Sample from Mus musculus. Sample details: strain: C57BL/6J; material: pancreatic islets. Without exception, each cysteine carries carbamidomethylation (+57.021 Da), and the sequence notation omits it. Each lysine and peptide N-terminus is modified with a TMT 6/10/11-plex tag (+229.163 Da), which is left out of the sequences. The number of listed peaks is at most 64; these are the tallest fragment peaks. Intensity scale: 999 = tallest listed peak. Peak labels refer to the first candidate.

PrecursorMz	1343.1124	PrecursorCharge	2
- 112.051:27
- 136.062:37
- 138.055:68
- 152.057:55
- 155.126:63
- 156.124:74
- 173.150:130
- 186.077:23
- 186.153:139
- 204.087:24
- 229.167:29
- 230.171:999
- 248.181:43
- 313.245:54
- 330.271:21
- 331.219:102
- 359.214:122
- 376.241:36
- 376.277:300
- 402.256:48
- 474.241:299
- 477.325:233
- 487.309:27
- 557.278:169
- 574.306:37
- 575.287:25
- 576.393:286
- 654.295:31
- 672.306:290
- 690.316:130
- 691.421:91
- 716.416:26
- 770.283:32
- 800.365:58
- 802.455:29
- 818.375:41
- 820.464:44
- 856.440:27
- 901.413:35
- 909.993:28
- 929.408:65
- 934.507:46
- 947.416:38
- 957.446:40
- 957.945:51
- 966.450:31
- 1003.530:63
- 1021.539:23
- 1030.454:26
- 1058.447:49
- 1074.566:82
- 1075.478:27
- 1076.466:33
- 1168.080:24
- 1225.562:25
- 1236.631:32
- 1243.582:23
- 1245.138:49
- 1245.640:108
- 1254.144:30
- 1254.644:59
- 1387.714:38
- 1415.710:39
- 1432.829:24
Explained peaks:
y1 376.277
y2 477.325
y3 576.393
y4 691.421
y5 820.464
y6 934.507
b1 359.214
b2 474.241
b4 770.283
y5-H2O 802.455
y7-H3PO4 1003.530
y8-H3PO4 1074.566
y9-H3PO4(2+) 716.416
b3-H3PO4 557.278
b4-H3PO4 672.306
b5-H3PO4 800.365
b6-H3PO4 929.408
b7-H3PO4 1058.447
b8-H3PO4 1415.710
a1 331.219
int(EK) 487.309
whole tag 230.171
Assignment: EDT(ph)DQEEKAS(ph)NEDVTK, probability 99%
PTMs: phosphorylation on T3 and phosphorylation on S10 | Chemical formula: C96[13C]12H178N23[15N]3O48P2 | Monoisotopic mass: 2684.2076 Da | Matched intensity: 64% | Cleavages seen: 9 of 15 | Protein match: PC4 and SFRS1-interacting protein (Psip1, Q99JF8) | Organism: Mus musculus | Precursor neutral mass: 2684.210 Da